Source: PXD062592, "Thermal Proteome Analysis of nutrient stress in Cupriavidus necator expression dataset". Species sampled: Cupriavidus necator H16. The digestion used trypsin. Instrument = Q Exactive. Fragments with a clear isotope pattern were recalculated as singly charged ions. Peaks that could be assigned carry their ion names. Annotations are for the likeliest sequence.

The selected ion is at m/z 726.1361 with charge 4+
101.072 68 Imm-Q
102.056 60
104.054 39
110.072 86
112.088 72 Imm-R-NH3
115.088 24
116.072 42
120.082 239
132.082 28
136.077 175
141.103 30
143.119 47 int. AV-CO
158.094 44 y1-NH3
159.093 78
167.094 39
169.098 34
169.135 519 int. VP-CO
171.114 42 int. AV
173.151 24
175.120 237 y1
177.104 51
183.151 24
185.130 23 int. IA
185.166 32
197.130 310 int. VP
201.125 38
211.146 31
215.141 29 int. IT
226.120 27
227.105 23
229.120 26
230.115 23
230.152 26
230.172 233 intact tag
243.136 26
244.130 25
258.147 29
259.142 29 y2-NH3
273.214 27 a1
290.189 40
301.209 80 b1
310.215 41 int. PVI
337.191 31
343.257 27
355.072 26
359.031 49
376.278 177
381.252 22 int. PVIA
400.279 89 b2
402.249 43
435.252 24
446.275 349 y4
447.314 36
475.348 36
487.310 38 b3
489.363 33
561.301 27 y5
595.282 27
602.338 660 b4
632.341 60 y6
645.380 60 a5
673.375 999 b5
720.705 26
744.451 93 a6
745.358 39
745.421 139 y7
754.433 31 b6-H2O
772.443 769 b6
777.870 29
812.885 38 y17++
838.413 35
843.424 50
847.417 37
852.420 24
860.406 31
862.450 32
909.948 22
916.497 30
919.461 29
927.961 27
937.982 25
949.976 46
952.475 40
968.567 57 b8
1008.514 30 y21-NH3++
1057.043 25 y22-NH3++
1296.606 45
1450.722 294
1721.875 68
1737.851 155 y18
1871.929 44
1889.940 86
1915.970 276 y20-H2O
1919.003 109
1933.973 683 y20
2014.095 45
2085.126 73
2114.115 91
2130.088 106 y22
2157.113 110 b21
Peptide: (tmt)-AVSDAVPVPVIASGGVGGLQDLADGITR with a calcium ion in place of two protons (+37.947 Da) (unlocalised), probability 0.90
Organism: Cupriavidus necator; Precursor neutral mass: 2900.515 Da